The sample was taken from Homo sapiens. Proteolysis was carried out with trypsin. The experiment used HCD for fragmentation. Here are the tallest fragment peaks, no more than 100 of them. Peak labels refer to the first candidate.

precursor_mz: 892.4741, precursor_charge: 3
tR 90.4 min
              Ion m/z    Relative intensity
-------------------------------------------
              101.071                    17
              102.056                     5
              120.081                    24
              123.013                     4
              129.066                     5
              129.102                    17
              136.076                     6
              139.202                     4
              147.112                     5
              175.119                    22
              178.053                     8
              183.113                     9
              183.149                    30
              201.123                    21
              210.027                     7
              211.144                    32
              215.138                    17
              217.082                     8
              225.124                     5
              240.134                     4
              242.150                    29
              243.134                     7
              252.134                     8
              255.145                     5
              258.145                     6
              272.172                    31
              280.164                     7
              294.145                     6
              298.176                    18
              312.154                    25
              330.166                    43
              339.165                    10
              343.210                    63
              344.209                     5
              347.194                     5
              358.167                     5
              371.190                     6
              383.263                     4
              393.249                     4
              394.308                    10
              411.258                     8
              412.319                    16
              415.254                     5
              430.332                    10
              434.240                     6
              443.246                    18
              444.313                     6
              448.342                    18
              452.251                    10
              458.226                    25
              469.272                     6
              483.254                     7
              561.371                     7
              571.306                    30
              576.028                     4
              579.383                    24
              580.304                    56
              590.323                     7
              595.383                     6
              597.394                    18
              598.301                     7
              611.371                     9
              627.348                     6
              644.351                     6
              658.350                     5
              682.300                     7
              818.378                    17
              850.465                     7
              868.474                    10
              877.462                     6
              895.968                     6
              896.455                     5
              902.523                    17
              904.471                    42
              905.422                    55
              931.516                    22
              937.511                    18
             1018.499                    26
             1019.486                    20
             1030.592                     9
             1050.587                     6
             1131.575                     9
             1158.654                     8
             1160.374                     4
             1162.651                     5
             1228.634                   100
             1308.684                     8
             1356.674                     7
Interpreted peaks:
ion	m/z
y11	1228.634
y3	343.210
int(PPGSLQ)	580.304
y8	905.422
b3	330.166
y17 2+	904.471
int(LP)	211.144
y2	272.172
int(LP-CO)	183.149
b5	571.306
int(LQ)	242.150
y9	1018.499
int(SELQ)	458.226
b3-H2O	312.154
y1	175.119
b2	201.123
int(PSL)	298.176
b4	443.246
imm(Q)	101.071
y7	818.378
int(EL-CO)	215.138
int(PPGSL)	452.251
b8	868.474
int(PPGS)	339.165
y10	1131.575
b2-H2O	183.113
int(SE)	217.082
int(PPG)	252.134
int(PLLS)	411.258
y12	1356.674
int(PSL-H2O)	280.164
int(PGSLQ)	483.254
int(EL)	243.134
b8-H2O	850.465
int(GSL)	258.145
y17-NH3 2+	895.968
int(ELQ)	371.190
int(EL-H2O)	225.124
a4	415.254
imm(E)	102.056
y2-NH3	255.145
y6	658.350
int(GSL-H2O)	240.134
Leading candidate: ISELQPSLPPGSLQPLLSC[+57.0215]SLDAPR (confident, 99%)
Calculated monoisotopic mass: 2674.4000 Da
Cleavages seen: 15 of 24
Source protein: Protein FAM98C (FAM98C, Q17RN3)
Position in protein: 186-210
Species: Homo sapiens
Precursor neutral mass: 2674.400 Da